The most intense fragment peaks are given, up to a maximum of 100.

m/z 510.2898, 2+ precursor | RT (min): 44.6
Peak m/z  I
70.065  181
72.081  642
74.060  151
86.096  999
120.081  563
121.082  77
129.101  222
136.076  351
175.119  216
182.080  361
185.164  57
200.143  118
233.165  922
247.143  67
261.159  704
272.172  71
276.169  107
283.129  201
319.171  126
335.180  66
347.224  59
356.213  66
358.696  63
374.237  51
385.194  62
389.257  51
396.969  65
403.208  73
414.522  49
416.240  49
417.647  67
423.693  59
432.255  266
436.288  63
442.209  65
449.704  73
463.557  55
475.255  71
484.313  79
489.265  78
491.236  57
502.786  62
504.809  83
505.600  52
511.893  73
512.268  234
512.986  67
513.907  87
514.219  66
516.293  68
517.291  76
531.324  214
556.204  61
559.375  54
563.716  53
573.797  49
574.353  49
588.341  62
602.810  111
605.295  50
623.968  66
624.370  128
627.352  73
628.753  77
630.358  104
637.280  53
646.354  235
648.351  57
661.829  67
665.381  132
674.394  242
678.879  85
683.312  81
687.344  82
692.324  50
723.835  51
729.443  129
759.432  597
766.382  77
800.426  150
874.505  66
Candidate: FLLDVIGSR (strong)
PTMs: none | Calculated mass: 1018.5811 Da | Error: -15.8 ppm | Intensity explained: 48% | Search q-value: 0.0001 | Protein: Uncharacterized protein (MEALZ_3243, G4T497) | Residues: 343-351 | Neutral mass: 1018.565 Da | Stretches of unproven order: F1-L2, G7-S8
Peak annotations: Imm-L/I (86.096) | a2 (233.165) | b2 (261.159) | Imm-V (72.081) | y7 (759.432) | Imm-F (120.081) | y4 (432.255) | y6 (646.354) | y1 (175.119) | y5 (531.324) | y3 (319.171) | b4 (489.265) | Imm-F M+1 (121.082) | b5 (588.341) | b3 (374.237)

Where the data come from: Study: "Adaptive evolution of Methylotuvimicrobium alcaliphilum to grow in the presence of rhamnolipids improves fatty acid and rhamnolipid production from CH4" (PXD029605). Organism(s): Methylotuvimicrobium alcaliphilum 20Z. Batch cultures in 10 ml Pi medium (3% NaCl) under methane:air at 30°C; cells harvested at 24 and 48 h, stored at −80°C; whole-proteome digestion and LC-MS/MS per published protocol; label-free NSAF quantification. Sample conditions: material: cells; medium: Pi medium with methane. Enzyme: trypsin. Mass spectrometer: 6550 iFunnel Q-TOF LC/MS.